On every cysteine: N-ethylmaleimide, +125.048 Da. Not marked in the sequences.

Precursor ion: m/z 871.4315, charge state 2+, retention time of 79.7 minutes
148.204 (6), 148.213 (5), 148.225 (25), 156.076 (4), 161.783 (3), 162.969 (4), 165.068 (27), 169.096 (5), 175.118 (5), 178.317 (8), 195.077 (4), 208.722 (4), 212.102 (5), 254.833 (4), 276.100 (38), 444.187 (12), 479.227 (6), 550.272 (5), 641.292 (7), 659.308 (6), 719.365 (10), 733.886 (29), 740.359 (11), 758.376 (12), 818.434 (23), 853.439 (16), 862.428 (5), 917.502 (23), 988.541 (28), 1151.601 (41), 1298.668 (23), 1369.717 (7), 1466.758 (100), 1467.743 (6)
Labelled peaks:
| m/z | ion |
|---|---|
| 175.12 | y1 +R |
| 719.37 | y6 |
| 818.43 | y7 +V |
| 917.50 | y8 +V |
| 988.54 | y9 +A |
| 1151.60 | y10 +Y |
| 1298.67 | y11 +F |
| 1369.72 | y12 +A |
| 1466.76 | y13 +P |
| 733.89 | y13 2+ |
| 276.10 | b2 +M[Oxidation]Q |
| 444.19 | b4 +PA |
| 212.10 | b2-CH4SO |
| 862.43 | precursor-H2O 2+ |
| 169.10 | internal PA |
| 479.23 | internal PAFY |
Candidates, best first:
1. M[Oxidation]QPAFYAVVQSISER [confident, 99%]
PTMs: oxidation on M1; Formula: C77H120N20O24S; Bonds covered: 9 of 14; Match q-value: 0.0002; Order not shown by the fragments: M1-Q2, Q10-E14

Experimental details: Organisms in this study: Yarrowia lipolytica and Rhodotorula toruloides. Conditions of this sample: strain: IFO0880; material: cells; method: label-free data-dependent acquisition, Orbitrap Fusion Lumos. Digestion protease: trypsin. Method used for fragmentation: HCD.